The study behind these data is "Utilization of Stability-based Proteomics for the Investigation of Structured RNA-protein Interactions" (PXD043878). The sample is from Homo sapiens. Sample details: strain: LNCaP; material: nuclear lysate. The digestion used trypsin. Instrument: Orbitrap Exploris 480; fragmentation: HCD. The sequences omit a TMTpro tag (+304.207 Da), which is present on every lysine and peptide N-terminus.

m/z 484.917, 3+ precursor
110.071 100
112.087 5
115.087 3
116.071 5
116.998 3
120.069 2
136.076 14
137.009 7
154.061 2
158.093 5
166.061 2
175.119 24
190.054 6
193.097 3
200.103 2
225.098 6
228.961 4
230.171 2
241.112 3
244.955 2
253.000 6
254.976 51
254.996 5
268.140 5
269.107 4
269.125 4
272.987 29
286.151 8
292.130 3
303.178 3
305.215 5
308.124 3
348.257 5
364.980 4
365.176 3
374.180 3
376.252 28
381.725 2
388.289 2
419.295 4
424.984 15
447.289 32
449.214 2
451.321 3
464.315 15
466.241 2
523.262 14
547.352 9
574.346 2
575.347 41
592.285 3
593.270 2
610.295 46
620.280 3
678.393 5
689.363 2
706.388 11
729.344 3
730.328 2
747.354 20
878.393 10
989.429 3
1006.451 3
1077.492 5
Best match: AAQMHSGYQR
ID confidence: 0.99
Calculated mass: 1451.7264 Da
Bond coverage: 9 of 9
Protein match: RNA-binding protein 14 (RBM14, Q96PK6)
Organism: Homo sapiens
Observed mass: 1451.729 Da
Matched peaks:
110.071: imm(H)
610.295: y5+
575.347: b3+
447.289: b2+
376.252: b1+
175.119: y1+
747.354: y6+
523.262: y4+
136.076: imm(Y)
706.388: b4+
878.393: y7+
547.352: a3+
286.151: y2-NH3+
225.098: internal HS
112.087: imm(R-NH3)
305.215: tag ion
158.093: y1-NH3+
1077.492: y9+
348.257: a1+
678.393: a4+
269.107: internal MH
419.295: a2+
1006.451: y8+
374.180: y6++
303.178: y2+
592.285: y5-H2O+
241.112: internal MH-CO
989.429: y8-NH3+
729.344: y6-H2O+
308.124: internal SGY
292.130: internal YQ
365.176: y6-H2O++
730.328: y6-NH3+
200.103: internal AQ
466.241: y3+
449.214: y3-NH3+
593.270: y5-NH3+
689.363: b4-NH3+